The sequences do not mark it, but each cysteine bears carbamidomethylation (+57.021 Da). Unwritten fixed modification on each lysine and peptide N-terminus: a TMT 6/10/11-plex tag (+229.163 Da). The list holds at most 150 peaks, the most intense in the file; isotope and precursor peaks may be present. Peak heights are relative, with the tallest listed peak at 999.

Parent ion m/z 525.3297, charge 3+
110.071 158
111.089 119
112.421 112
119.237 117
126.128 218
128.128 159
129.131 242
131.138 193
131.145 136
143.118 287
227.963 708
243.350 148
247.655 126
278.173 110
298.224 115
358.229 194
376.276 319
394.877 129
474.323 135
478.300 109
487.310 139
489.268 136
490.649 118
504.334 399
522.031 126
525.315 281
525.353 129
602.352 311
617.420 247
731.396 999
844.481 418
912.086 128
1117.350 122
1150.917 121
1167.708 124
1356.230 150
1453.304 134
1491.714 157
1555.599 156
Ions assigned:
376.276	y(1) +K
504.334	y(2) +Q
617.420	y(3) +I
358.229	b(1) +Q
489.268	b(2) +M
602.352	b(3) +L
731.396	b(4) +E
844.481	b(5) +L
487.310	y(2)-NH3
478.300	y(6)-NH3²⁺
126.128	tag reporter
128.128	tag reporter
129.131	tag reporter
131.138	tag reporter
131.145	tag reporter
Suggested sequence: QMLELLIQK 99%
Mods: only the fixed ones | Formula: C66[13C]8H130N14[15N]2O18S | Theoretical neutral mass: 1572.9679 Da | Precursor error: -0.4 ppm | From protein: Protein purity of essence (poe, Q9VLT5) | Location: 3891-3899 | Measured neutral mass: 1572.967 Da | Order not fixed by the main ion series: none

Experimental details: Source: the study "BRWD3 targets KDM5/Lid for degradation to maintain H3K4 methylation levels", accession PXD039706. Organism(s): Drosophila melanogaster. Sample conditions: material: embryos; time: 18-24 h after egg laying; extract: anti-HA immunoprecipitation; mixed conditions: BRWD3-HA IP and Oregon-R control IP, 3 replicates each. Peptides were produced with trypsin as the protease. Instrument used: Orbitrap Fusion. Fragmentation used: HCD.